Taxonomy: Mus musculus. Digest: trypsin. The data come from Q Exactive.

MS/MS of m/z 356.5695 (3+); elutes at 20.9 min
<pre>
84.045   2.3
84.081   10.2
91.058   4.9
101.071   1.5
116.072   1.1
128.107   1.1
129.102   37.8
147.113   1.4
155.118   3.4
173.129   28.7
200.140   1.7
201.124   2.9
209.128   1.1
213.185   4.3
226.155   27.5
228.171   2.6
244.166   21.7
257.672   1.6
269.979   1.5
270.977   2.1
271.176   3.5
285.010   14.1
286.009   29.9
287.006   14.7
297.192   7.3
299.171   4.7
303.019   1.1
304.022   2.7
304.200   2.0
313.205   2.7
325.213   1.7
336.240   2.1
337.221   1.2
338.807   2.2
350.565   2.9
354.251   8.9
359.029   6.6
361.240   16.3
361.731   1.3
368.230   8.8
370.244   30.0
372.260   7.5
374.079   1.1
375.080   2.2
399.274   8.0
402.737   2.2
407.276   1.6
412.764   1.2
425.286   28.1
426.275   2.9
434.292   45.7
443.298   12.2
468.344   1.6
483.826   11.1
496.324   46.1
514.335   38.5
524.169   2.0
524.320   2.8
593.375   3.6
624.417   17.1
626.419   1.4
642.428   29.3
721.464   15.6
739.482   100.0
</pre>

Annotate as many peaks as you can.
84.08: imm K-NH3; 129.10: y1-H2O; 147.11: y1; 173.13: a2; 200.14: int(KA); 201.12: b2; 226.16: y2-H2O; 228.17: int(VK); 244.17: y2; 257.67: y5(2+); 271.18: int(KAA); 297.19: int(PKA); 304.20: b6-H2O(2+); 313.21: b6(2+); 350.57: parent-H2O(3+); 354.25: y3-H2O; 361.73: y7-NH3(2+); 368.23: int(PKAA); 370.24: y7(2+); 372.26: y3; 399.27: int(KAAK); 425.29: y4-H2O; 426.28: b4; 434.29: y8(2+); 443.30: y4; 483.83: y9(2+); 496.32: int(PKAAK); 514.34: y5; 593.38: int(PKAAKP); 642.43: y6; 739.48: y7

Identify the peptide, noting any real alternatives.
#1 TVKPKAAKPK (confident, 99%)